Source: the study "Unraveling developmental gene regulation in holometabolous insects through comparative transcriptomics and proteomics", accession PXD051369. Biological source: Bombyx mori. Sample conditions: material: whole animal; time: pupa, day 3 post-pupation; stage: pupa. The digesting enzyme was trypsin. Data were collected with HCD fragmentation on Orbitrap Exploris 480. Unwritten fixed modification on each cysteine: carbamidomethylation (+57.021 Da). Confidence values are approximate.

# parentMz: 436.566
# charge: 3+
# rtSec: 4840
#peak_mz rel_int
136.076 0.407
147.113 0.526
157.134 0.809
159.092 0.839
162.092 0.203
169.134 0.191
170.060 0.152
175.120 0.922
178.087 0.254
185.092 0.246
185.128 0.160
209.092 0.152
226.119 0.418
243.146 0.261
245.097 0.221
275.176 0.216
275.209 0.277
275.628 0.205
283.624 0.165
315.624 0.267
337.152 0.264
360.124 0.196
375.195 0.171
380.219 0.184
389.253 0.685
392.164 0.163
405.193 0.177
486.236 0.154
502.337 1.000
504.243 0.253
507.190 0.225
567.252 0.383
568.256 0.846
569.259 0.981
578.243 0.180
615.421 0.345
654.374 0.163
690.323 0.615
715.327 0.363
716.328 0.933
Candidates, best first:
* DPM(ox)FWIINKK	confident
Modified residues: oxidation on M3; Calculated monoisotopic mass: 1306.6744 Da; Intensity explained: 31%; Organism: Bombyx mori; Measured neutral mass: 1306.676 Da
Fragment assignments: 502.34 y4+; 159.09 imm(W); 389.25 y3+; 147.11 y1+; 615.42 y5+; 275.21 y2+; 185.09 a2+; 507.19 b4+; 360.12 b3+; 578.24 int(PM(ox)FW); 392.16 int(PM(ox)F)